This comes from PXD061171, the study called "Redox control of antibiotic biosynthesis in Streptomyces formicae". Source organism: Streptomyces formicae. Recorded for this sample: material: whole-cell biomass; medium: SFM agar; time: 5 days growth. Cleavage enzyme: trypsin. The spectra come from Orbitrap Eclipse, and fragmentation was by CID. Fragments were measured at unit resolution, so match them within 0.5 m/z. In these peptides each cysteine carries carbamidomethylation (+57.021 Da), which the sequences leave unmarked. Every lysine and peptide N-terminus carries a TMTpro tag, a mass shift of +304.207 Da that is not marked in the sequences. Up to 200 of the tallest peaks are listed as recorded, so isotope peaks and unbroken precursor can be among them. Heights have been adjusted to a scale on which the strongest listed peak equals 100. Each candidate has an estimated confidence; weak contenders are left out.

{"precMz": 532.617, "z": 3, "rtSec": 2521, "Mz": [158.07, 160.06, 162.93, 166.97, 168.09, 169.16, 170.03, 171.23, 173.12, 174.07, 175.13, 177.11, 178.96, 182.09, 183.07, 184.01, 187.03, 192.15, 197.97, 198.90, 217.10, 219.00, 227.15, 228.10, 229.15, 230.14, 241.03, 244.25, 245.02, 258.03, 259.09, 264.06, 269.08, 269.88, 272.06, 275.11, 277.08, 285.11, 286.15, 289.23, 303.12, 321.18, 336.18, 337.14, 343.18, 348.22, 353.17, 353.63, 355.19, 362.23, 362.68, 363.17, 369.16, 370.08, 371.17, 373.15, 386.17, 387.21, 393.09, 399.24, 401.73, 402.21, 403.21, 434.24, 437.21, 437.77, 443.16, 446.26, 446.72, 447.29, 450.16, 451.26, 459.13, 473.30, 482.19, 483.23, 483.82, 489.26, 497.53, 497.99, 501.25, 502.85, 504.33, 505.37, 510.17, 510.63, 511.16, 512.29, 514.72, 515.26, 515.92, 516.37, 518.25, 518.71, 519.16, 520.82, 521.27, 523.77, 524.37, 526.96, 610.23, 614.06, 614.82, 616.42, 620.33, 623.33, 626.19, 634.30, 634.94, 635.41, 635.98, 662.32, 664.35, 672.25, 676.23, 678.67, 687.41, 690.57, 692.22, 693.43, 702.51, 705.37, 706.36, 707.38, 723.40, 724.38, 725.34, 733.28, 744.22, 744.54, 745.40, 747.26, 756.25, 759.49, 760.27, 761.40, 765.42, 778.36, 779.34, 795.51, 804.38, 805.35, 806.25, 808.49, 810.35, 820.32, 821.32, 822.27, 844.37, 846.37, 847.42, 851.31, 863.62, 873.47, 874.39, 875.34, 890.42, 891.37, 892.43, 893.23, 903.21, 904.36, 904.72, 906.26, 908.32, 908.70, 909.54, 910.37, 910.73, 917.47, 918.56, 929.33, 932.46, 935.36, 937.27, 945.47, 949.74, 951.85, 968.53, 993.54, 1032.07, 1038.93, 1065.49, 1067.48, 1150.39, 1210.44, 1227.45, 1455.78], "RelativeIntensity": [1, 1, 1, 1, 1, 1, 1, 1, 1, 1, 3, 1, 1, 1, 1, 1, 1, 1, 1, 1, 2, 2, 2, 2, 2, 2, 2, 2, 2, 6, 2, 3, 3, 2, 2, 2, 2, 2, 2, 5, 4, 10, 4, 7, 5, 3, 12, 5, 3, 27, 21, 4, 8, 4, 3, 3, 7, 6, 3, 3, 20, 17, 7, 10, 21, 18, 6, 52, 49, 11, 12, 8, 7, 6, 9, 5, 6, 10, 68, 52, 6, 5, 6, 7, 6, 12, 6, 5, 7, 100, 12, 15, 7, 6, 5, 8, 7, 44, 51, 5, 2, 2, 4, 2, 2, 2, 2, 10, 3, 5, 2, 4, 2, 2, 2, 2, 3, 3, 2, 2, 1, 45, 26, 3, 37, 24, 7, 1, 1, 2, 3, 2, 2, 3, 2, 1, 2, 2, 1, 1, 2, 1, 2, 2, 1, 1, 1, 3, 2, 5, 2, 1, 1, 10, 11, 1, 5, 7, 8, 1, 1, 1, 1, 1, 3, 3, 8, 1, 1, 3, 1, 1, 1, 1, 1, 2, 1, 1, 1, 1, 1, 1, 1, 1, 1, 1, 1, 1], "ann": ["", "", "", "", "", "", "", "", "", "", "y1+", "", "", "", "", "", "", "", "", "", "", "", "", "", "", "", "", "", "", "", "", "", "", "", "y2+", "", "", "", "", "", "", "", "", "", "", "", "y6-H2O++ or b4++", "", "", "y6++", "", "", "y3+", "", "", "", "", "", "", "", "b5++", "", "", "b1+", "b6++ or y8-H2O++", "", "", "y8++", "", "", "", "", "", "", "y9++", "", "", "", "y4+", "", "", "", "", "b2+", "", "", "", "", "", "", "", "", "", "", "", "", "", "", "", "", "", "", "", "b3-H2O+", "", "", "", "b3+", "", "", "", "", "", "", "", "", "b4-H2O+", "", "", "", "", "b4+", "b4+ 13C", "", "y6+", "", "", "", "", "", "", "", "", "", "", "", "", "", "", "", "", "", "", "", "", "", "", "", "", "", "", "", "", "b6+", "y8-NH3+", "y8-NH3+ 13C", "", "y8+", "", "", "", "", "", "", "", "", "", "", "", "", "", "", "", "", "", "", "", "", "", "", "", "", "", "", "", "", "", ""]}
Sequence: EAEAPAPEQPPR, probability 0.99
Theoretical neutral mass: 1594.8276 Da | Matched intensity: 31% | Cleavages seen: 10 of 11 | Protein match: Inosine-5'-monophosphate dehydrogenase (KY5_7218, A0A291QL50) | Protein positions: 60-71 | Organism: Streptomyces formicae | Precursor neutral mass: 1594.829 Da | Residues the ladder does not order: P7-E8